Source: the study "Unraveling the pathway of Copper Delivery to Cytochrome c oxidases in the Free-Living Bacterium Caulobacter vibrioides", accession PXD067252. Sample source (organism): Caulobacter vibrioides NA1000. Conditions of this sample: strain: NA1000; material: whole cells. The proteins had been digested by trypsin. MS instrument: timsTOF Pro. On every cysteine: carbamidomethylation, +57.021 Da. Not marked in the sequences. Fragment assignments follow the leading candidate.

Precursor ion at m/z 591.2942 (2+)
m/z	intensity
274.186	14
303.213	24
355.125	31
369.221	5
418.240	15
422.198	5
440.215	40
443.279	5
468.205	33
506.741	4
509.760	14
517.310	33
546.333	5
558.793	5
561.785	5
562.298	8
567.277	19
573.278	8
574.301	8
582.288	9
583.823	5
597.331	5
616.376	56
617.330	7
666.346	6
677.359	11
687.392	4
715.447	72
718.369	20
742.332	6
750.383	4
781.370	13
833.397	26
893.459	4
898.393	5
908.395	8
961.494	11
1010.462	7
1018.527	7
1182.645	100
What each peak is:
| m/z | ion |
|---|---|
| 274.186 | y2 |
| 617.330 | y5 |
| 718.369 | y6 |
| 833.397 | y7 |
| 961.494 | y8 |
| 509.760 | y9^2 |
| 908.395 | b8 |
| 582.288 | prec-H2O^2 |
Matches:
1. YGKDTLDDVR, probability 0.99
Molecular formula: C50H80N14O19; Bond coverage: 6 of 9; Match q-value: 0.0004; Protein match: 3-dehydroquinate dehydratase (aroQ, B8GWN2); Protein positions: 24-33; Taxon: Caulobacter vibrioides; Termini: one end was not made by the enzyme; Order taken from the database: L6-D8, V9-R10